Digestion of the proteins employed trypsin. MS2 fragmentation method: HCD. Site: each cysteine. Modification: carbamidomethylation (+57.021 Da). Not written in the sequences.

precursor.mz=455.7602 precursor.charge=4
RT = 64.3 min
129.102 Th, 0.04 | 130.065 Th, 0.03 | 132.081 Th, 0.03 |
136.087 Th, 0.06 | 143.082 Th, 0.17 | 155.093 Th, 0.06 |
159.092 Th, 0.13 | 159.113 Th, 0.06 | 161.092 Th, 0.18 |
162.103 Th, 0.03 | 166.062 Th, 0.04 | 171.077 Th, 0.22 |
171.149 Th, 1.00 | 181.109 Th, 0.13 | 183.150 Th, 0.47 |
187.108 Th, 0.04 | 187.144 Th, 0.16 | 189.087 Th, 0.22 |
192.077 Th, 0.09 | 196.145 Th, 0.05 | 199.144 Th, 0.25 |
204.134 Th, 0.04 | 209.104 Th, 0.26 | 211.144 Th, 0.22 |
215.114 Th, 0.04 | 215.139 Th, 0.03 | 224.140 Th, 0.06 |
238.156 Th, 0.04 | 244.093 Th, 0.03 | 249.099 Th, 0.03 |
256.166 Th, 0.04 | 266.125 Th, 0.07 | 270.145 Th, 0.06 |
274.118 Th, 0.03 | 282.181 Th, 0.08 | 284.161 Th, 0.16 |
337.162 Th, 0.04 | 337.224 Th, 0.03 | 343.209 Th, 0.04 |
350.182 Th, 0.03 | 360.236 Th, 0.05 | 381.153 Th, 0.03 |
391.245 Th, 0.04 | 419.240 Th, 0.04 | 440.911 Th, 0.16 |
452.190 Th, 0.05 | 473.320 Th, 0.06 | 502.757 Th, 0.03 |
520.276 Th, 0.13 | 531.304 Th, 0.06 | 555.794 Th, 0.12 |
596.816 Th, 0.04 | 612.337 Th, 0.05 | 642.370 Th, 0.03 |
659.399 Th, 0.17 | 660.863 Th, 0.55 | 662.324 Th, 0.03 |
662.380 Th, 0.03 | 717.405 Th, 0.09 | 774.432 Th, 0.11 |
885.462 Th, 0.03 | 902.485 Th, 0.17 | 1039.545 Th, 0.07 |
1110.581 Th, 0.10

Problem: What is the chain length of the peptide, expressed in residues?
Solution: The peptide has 16 residues.

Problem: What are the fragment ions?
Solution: 204.134 [y2 +GK], 360.236 [y3 +R], 473.320 [y4 +L], 659.399 [y5 +W], 774.432 [y6 +D], 902.485 [y7 +Q], 1039.545 [y8 +H], 520.276 [y8(2+)], 1110.581 [y9 +A], 555.794 [y9(2+)], 612.337 [y10(2+) +I], 660.863 [y11(2+) +P], 440.911 [y11(3+)], 717.405 [y12(2+) +L], 199.144 [b2 +VV], 129.102 [y1-H2O], 187.108 [y2-NH3], 343.209 [y3-NH3], 642.370 [y5-NH3], 885.462 [y7-NH3], 171.149 [a2], 161.092 [ST-CO internal], 171.077 [ST-H2O internal], 181.109 [AH-CO internal], 183.150 [LP-CO internal], 187.144 [TL-CO internal], 189.087 [ST internal], 209.104 [AH internal], 211.144 [LP internal], 215.139 [TL internal], 244.093 [QD internal], 266.125 [HQ internal], 282.181 [PIA internal], 337.162 [AHQ internal], 381.153 [HQD internal], 419.240 [PIAH internal], 452.190 [AHQD internal], 662.324 [PIAHQD internal], 159.092 [imm. W]

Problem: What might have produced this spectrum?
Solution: VVSTLPIAHQDWLRGK
P(correct): 99%
Close rivals: none found

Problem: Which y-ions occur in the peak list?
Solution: y2, y3, y4, y5, y6, y7, y8, y9, y10, y11 and y12.